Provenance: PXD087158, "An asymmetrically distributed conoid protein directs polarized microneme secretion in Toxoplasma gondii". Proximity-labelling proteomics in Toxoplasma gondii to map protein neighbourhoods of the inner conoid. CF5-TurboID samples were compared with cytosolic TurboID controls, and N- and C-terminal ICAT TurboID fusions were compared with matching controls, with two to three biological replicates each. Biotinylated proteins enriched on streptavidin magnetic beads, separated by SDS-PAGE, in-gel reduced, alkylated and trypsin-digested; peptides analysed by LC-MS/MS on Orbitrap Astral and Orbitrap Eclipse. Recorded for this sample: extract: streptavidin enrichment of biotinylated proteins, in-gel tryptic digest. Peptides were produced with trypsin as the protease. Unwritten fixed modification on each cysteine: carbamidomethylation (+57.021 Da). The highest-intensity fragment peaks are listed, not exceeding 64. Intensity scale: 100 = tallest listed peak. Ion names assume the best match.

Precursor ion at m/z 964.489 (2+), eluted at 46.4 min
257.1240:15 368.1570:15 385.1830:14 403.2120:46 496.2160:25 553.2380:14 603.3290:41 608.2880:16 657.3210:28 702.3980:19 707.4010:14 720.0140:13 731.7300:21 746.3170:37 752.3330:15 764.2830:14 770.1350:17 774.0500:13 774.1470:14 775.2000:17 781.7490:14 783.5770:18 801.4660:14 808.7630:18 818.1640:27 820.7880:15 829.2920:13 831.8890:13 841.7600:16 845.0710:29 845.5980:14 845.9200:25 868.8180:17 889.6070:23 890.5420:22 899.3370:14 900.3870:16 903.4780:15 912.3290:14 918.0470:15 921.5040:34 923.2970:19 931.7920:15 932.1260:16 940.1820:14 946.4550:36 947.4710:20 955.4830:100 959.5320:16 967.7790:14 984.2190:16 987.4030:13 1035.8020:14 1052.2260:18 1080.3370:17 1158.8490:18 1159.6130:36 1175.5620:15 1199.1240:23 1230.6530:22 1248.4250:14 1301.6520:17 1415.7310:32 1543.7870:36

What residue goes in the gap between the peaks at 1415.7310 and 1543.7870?
Gap 128.0560: glutamine (Q), residue mass 128.0586.

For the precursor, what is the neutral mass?
Applying (m/z − 1.00728) × 2 yields 1926.963 Da.

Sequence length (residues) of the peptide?
Peptide length = 19 residues.

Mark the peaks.
b2	257.1240
b3-NH3	368.1570
b3	385.1830
y3	403.2120
b4-NH3	496.2160
b5-NH3	553.2380
y5	603.3290
y6	702.3980
b8-NH3	752.3330
y7	801.4660
precursor-H2O++	955.4830
y9	959.5320
y11	1159.6130
y12	1230.6530
y15	1415.7310
y16	1543.7870

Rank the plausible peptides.
QQQQGGAAAESAVVSIPMR (high)

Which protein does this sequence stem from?
Splicing factor, CC1 family protein (TGME49_312530, A0A125YMG0), residues 307 to 325.

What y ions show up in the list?
y3, y5, y6, y7, y9, y11, y12, y15 and y16.